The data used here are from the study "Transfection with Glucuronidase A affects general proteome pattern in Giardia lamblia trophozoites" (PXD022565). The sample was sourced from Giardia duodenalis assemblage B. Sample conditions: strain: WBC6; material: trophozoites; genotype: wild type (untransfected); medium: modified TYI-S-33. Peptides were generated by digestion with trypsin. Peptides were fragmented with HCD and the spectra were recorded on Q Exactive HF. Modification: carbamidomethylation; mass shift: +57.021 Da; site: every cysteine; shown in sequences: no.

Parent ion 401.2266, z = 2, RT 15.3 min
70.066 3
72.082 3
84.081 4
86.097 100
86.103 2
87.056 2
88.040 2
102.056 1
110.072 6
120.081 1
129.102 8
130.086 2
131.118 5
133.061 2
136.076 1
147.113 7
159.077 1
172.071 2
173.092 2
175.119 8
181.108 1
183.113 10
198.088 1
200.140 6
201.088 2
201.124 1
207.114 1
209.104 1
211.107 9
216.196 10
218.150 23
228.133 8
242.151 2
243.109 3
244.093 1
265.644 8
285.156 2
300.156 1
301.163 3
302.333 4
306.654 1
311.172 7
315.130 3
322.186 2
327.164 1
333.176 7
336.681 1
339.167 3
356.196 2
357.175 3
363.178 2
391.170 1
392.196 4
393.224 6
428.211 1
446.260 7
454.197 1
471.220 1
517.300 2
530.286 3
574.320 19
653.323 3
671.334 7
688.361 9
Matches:
  LNGALDAK (prob. 0.99)
PTMs: none; Calculated monoisotopic mass: 800.4392 Da; Precursor mass error: -0.7 ppm; Share of listed intensity explained: 68%; Backbone bonds with an ion: 7 of 7; Observed mass: 800.439 Da; Order not fixed by the main ion series: none
Interpreted peaks:
Imm-K-NH3	84.08
Imm-L/I	86.10
Imm-N	87.06
Imm-D	88.04
y1-H2O	129.10
y1-NH3	130.09
y1	147.11
NG internal	172.07
a2	200.14
y2-NH3	201.12
b2-NH3	211.11
y2	218.15
b2	228.13
GAL internal	242.15
NGA internal	243.11
b3	285.16
ALD internal	300.16
y3	333.18
b4-NH3	339.17
b4	356.20
GALD internal	357.18
y4	446.26
y5	517.30
y6	574.32
y7-NH3	671.33
y7	688.36